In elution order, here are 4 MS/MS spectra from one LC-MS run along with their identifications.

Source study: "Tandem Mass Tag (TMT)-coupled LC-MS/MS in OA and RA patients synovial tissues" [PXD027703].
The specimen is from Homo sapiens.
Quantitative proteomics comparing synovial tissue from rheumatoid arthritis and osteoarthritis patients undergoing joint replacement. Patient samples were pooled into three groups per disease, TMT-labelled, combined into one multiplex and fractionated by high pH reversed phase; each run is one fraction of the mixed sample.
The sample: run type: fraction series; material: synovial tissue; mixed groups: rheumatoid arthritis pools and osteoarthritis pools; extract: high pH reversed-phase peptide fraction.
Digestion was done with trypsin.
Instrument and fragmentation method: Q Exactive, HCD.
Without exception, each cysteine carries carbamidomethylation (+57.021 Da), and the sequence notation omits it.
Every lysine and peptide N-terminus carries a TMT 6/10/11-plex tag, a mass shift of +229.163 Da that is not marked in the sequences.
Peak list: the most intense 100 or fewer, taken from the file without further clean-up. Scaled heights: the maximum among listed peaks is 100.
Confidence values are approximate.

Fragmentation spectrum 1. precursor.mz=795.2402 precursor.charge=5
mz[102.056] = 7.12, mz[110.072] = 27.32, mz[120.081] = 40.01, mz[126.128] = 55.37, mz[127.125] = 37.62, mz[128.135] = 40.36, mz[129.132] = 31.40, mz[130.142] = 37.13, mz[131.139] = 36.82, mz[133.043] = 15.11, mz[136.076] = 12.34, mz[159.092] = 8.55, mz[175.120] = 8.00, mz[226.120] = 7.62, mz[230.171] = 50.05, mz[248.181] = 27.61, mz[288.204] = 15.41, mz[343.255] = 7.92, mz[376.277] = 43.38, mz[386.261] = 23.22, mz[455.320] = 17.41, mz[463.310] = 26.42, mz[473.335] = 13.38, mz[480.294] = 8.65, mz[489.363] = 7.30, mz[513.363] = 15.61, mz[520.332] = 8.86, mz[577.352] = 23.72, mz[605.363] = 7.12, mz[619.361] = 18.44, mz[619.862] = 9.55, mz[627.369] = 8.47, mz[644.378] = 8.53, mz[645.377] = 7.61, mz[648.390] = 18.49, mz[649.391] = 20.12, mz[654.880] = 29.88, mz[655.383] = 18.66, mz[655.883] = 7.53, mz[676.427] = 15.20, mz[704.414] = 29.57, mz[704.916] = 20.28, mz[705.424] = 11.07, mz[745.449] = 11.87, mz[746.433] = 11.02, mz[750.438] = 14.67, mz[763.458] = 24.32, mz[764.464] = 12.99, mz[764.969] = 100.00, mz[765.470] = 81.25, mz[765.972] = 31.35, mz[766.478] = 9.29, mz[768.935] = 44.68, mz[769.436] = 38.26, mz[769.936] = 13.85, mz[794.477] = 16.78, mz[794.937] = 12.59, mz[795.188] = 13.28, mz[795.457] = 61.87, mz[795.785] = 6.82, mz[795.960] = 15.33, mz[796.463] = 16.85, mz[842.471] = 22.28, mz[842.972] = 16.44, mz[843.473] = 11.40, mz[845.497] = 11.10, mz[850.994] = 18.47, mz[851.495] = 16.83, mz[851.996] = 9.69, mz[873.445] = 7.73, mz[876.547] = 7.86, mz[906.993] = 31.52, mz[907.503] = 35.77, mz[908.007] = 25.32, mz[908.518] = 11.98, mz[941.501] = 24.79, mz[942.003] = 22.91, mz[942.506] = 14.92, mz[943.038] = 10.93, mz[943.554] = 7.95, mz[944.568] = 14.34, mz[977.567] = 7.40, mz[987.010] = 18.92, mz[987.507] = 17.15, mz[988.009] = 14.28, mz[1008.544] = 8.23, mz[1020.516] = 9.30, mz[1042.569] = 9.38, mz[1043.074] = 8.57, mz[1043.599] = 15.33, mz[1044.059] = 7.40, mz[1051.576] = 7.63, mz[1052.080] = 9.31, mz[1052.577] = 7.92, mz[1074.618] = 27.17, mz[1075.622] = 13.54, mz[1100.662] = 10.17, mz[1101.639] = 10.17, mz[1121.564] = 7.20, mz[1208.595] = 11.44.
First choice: TSVQTVVVGHAVEFECLALGDPKPQVTWSK picked at isotope +2
Match probability: 99%
Bond coverage: 20 of 29 | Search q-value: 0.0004 | Organism: Homo sapiens
Peaks accounted for:
102.06	imm(E)
110.07	imm(H)
120.08	imm(F)
126.13	reporter ion
127.13	reporter ion
128.14	reporter ion
129.13	reporter ion
130.14	reporter ion
131.14	reporter ion
133.04	imm(C(cam))
159.09	imm(W)
226.12	internal PQ
230.17	cleaved tag
376.28	y1
455.32	internal PK
463.31	y2
605.36	y12^3
619.36	b10^2
619.86	b10^2 M+1
627.37	b4-18
649.39	y3
654.88	b11^2
655.38	b11^2 M+1
655.88	b11^2 M+2
704.41	b12^2
704.92	b12^2 M+1
746.43	b5
750.44	y4
764.97	y9^2
765.47	y9^2 M+1
765.97	y9^2 M+2
766.48	y9^2 M+3
768.94	b13^2
769.44	b13^2 M+1
769.94	b13^2 M+2
842.47	b14^2
842.97	b14^2 M+1
843.47	b14^2 M+2
845.50	b6
850.99	y11^2
851.50	y11^2 M+1
852.00	y11^2 M+2
906.99	b15^2
907.50	b15^2 M+1
908.01	b15^2 M+2
944.57	b7
977.57	y6
987.01	b16^2
987.51	b16^2 M+1
988.01	b16^2 M+2
1042.57	y24^3
1074.62	y7
1075.62	y7 M+1
1100.66	b9

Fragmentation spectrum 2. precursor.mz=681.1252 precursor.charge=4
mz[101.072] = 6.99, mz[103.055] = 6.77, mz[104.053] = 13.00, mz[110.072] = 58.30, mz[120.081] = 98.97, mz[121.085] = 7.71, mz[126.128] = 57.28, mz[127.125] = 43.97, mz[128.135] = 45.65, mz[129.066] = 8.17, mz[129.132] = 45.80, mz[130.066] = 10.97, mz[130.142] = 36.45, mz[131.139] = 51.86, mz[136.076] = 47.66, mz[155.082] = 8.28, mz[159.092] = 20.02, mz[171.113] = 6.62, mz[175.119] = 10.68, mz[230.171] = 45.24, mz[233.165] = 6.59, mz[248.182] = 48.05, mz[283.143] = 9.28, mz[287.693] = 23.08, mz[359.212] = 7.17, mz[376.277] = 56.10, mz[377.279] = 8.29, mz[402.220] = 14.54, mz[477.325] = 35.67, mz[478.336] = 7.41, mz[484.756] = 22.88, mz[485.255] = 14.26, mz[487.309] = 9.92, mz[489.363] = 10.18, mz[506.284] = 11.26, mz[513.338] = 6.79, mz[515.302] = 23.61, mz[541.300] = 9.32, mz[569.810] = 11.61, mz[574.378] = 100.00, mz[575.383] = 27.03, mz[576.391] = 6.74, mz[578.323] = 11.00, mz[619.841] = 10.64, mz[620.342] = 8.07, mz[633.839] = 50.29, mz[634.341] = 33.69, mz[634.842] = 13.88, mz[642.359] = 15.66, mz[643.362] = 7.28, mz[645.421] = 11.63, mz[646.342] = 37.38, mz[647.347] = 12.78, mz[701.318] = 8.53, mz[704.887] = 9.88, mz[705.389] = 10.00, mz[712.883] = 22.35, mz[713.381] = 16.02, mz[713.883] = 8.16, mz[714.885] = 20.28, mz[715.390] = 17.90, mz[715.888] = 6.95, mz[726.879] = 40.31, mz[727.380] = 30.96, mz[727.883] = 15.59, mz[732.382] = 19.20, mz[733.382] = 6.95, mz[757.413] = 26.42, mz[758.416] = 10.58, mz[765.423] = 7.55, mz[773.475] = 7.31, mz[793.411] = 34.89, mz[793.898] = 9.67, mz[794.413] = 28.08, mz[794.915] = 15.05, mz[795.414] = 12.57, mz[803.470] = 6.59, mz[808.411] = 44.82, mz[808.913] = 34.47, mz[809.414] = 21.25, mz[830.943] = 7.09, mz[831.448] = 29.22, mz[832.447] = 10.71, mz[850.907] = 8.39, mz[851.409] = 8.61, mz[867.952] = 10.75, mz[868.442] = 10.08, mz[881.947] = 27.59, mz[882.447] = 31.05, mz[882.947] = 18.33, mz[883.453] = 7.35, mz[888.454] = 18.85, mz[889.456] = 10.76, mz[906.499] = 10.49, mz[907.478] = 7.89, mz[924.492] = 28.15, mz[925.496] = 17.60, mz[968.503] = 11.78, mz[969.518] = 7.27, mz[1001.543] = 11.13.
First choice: EFPEVHLGQWYFIAGAAPTK picked at isotope +2
Match probability: 99%
Bond coverage: 16 of 19 | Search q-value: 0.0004 | Organism: Homo sapiens
Peaks accounted for:
101.07	imm(Q)
110.07	imm(H)
120.08	imm(F)
121.09	imm(F) M+1
126.13	reporter ion
127.13	reporter ion
128.14	reporter ion
129.07	internal AG
129.13	reporter ion
130.14	reporter ion
131.14	reporter ion
136.08	imm(Y)
159.09	imm(W)
171.11	internal LG
230.17	cleaved tag
287.69	y3^2
359.21	b1
376.28	y1
377.28	y1 M+1
477.33	y2
484.76	b6^2
485.26	internal LGQW
506.28	b2
541.30	b7^2
569.81	b8^2
574.38	y3
575.38	y3 M+1
576.39	y3 M+2
633.84	b9^2
634.34	b9^2 M+1
634.84	b9^2 M+2
645.42	y4
726.88	b10^2
727.38	b10^2 M+1
727.88	b10^2 M+2
732.38	b4
733.38	b4 M+1
773.48	y6
808.41	b11^2
808.91	b11^2 M+1
809.41	b11^2 M+2
831.45	b5
832.45	b5 M+1
881.95	b12^2
882.45	b12^2 M+1
882.95	b12^2 M+2
883.45	b12^2 M+3
968.50	b6

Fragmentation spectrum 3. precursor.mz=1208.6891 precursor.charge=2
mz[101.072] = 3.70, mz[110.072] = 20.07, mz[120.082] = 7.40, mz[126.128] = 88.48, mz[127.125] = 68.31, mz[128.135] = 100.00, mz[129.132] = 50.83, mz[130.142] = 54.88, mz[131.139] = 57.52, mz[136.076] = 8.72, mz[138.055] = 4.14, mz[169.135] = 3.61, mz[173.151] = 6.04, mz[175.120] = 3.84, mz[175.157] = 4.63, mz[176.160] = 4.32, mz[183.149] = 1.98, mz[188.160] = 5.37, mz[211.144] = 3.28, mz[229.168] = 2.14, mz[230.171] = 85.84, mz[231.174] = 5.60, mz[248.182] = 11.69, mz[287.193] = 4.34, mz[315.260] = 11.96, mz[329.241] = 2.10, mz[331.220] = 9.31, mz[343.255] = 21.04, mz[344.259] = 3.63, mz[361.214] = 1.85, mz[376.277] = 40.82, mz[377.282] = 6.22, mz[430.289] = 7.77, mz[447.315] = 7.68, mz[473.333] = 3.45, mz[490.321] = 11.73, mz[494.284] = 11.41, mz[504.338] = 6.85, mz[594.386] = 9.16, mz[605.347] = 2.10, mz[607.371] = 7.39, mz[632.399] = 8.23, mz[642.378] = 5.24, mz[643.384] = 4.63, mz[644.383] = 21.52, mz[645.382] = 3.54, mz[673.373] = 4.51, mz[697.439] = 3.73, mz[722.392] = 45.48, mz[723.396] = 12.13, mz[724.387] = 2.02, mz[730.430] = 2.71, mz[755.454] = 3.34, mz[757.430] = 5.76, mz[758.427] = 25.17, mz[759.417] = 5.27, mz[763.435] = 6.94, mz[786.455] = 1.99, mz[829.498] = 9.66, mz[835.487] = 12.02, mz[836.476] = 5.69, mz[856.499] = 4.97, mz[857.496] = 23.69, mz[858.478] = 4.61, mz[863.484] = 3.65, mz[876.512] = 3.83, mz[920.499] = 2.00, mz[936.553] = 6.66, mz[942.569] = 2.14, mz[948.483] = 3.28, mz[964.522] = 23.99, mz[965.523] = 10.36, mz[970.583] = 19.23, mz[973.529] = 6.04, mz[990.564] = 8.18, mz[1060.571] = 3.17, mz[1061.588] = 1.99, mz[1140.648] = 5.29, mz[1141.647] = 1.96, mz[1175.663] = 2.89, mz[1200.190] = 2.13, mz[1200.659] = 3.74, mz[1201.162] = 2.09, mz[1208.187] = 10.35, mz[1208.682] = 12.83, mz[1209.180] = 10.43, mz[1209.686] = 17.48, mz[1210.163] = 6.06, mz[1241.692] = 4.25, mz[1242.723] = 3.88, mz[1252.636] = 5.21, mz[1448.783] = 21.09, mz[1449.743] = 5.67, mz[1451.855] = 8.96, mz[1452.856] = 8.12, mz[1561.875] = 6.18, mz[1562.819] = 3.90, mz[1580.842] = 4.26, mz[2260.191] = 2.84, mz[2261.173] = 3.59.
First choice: TYLDIEPITGFTLQFAK picked at isotope +1
Match probability: 99%
Bond coverage: 13 of 16 | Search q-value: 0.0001 | Organism: Homo sapiens
Peaks accounted for:
101.07	imm(Q)
120.08	imm(F)
126.13	reporter ion
127.13	reporter ion
128.14	reporter ion
129.13	reporter ion
130.14	reporter ion
131.14	reporter ion
136.08	imm(Y)
230.17	cleaved tag
231.17	cleaved tag M+1
331.22	b1
376.28	y1
377.28	y1 M+1
430.29	y2-17
447.32	y2
494.28	b2
594.39	y3
607.37	b3
722.39	b4
723.40	b4 M+1
835.49	b5
964.52	b6
965.52	b6 M+1
1061.59	b7
1140.65	y8
1141.65	y8 M+1
1208.19	precursor^2
1208.68	precursor^2 M+1
1209.18	precursor^2 M+2
1209.69	precursor^2 M+3
1241.69	y9
1451.86	y11
1452.86	y11 M+1
1562.82	b12-18
1580.84	b12

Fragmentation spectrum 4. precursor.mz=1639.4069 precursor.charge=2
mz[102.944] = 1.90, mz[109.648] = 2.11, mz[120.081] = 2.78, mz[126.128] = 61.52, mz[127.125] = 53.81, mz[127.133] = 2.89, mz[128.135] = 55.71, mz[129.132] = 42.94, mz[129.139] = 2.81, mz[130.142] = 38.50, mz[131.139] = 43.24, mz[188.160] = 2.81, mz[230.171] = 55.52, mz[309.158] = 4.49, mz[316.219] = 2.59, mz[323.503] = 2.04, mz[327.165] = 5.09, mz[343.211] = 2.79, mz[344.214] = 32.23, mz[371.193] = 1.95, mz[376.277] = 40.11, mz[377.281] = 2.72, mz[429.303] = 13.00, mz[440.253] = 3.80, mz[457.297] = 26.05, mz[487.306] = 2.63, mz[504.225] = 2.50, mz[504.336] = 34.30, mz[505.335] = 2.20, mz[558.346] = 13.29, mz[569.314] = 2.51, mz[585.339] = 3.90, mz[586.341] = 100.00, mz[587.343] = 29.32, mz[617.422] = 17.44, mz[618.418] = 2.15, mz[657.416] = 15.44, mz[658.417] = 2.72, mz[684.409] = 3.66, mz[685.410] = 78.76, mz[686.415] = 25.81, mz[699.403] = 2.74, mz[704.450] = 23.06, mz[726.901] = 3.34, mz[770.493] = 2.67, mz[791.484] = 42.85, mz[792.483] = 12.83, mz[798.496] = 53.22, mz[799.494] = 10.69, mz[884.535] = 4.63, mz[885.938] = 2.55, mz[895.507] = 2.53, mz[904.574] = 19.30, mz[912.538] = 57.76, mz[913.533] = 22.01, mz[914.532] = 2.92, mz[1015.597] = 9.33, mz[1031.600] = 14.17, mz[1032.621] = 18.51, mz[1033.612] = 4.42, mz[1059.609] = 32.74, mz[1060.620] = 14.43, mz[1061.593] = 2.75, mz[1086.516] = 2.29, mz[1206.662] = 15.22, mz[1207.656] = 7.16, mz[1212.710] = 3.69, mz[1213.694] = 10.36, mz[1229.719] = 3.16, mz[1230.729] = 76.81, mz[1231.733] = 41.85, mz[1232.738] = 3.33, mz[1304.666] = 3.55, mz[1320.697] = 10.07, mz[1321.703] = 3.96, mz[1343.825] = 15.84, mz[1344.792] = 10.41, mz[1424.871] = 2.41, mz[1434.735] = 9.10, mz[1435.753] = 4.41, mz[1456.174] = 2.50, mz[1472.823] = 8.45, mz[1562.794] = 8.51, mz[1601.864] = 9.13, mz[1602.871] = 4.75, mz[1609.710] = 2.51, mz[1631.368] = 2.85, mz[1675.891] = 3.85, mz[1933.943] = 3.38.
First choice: NLEVLNFFNNQIEELPTQISSLQK picked at isotope +1
Match probability: 99%
Bond coverage: 21 of 23 | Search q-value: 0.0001 | Organism: Homo sapiens
Peaks accounted for:
120.08	imm(F)
126.13	reporter ion
127.13	reporter ion
127.13	reporter ion
128.14	reporter ion
129.13	reporter ion
129.14	reporter ion
130.14	reporter ion
131.14	reporter ion
230.17	cleaved tag
309.16	internal PTQ-18
316.22	a1
327.17	internal PTQ
344.21	b1
371.19	internal QIE
376.28	y1
377.28	y1 M+1
429.30	a2
440.25	internal LPTQ
457.30	b2
487.31	y2-17
504.23	internal FNNQ
504.34	y2
505.34	y2 M+1
558.35	a3
569.31	b3-17
586.34	b3
587.34	b3 M+1
617.42	y3
657.42	a4
658.42	a4 M+1
685.41	b4
686.42	b4 M+1
704.45	y4
791.48	y5
792.48	y5 M+1
798.50	b5
799.49	b5 M+1
895.51	b6-17
904.57	y6
912.54	b6
1015.60	y7-17
1032.62	y7
1059.61	b7
1060.62	b7 M+1
1206.66	b8
1207.66	b8 M+1
1212.71	y9-18
1213.69	y9-17
1230.73	y9
1231.73	y9 M+1
1232.74	y9 M+2
1320.70	b9
1321.70	b9 M+1
1343.83	y10
1434.74	b10
1562.79	b11
1601.86	y12
1602.87	y12 M+1
1675.89	b12